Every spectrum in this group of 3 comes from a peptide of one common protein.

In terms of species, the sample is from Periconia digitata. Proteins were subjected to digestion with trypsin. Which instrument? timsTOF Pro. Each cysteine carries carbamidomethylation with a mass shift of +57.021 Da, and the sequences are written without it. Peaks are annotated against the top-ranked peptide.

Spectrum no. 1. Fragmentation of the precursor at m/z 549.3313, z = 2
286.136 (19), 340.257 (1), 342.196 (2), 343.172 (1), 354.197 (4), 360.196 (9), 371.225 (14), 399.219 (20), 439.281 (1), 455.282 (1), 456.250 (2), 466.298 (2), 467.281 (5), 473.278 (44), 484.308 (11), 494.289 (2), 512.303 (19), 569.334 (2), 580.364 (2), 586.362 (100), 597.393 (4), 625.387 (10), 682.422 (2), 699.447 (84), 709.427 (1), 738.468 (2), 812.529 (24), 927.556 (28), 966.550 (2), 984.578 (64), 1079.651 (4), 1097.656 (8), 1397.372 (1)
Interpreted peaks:
ion	m/z
b3+	286.136
internal LLI	340.257
y3-NH3+	343.172
y3+	360.196
a4+	371.225
b4+	399.219
y8-H2O++	455.282
y4-NH3+	456.250
y4+	473.278
a5+	484.308
b5-H2O+	494.289
b5+	512.303
y5-NH3+	569.334
y5+	586.362
a6+	597.393
b6+	625.387
y6-NH3+	682.422
y6+	699.447
b7+	738.468
y7+	812.529
y8+	927.556
y9+	984.578
p+	1097.656
Proposed peptides: {"IGDLLILQGR": 0.99}

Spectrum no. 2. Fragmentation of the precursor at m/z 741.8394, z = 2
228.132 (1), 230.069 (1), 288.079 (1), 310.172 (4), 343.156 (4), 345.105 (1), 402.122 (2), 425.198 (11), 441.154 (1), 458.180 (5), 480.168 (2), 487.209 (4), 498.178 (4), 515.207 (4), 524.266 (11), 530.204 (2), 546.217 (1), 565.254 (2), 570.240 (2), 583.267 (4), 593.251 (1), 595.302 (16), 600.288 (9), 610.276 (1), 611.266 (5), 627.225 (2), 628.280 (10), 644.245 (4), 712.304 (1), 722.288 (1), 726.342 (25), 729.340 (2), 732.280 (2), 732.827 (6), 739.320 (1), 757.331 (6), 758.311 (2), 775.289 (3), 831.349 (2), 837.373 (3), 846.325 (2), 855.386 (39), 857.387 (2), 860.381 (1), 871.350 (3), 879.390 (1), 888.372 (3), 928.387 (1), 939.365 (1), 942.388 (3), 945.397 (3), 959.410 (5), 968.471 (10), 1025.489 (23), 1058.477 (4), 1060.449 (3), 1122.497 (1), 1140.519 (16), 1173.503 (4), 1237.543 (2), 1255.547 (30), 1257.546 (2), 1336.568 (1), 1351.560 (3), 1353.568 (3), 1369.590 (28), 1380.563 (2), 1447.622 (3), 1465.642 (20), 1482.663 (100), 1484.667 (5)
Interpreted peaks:
ion	m/z
b2+	228.132
internal DDG	288.079
y2+	310.172
b3+	343.156
internal NDD	345.105
internal NDDG	402.122
y3+	425.198
b4-NH3+	441.154
b4+	458.180
a5+	487.209
b5-NH3+	498.178
b5+	515.207
y4+	524.266
y5+	595.302
b6-H2O+	610.276
b6-NH3+	611.266
y11++	628.280
y6+	726.342
a7+	729.340
p-H2O++	732.827
b7-H2O+	739.320
b7+	757.331
y7-H2O+	837.373
y7+	855.386
a8+	860.381
b8-NH3+	871.350
b8+	888.372
b9-NH3+	942.388
b9+	959.410
y8+	968.471
y9+	1025.489
b10+	1058.477
y10-H2O+	1122.497
y10+	1140.519
b11+	1173.503
y11-H2O+	1237.543
y11+	1255.547
b12+	1336.568
y12-H2O+	1351.560
y12+	1369.590
p+	1482.663
Proposed peptides: {"INDDGLEMAVDYK": 0.99}

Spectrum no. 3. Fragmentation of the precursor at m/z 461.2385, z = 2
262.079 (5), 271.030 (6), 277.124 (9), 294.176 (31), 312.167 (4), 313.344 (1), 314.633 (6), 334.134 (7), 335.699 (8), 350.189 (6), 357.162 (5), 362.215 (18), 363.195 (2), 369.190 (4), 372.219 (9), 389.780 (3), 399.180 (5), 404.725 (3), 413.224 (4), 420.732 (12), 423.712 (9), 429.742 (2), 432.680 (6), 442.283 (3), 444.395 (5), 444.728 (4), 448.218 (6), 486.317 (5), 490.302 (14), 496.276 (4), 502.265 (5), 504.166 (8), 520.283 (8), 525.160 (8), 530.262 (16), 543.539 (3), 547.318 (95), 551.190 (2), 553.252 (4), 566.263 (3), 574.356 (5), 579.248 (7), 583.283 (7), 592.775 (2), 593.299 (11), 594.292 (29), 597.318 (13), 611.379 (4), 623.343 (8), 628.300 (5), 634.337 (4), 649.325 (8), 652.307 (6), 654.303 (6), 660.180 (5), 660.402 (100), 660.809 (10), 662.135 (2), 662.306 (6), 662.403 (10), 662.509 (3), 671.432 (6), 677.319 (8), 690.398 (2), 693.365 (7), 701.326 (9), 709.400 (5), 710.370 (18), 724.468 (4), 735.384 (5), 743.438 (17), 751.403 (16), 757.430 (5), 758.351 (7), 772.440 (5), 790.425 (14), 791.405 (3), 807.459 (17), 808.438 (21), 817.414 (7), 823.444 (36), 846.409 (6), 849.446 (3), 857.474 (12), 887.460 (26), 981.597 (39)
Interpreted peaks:
ion	m/z
b2+	262.079
y2+	294.176
b3-H2O+	357.162
y4+	490.302
y5+	547.318
b6+	628.300
y6+	660.402
y7-CH4SO+	743.438
b7-NH3+	758.351
y7-NH3+	790.425
y7+	807.459
Proposed peptides: {"NM[+15.9949]LGPVFK": 0.95}

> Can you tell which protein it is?
Translation initiation factor 5A-like N-terminal domain-containing protein (PDIGIT_LOCUS13997, A0A9W4UTE0).

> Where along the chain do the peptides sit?
IGDLLILQGR (384-393), NMLGPVFK (439-446), INDDGLEMAVDYK (500-512).

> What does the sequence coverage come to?
Coverage 6% (31/519 residues).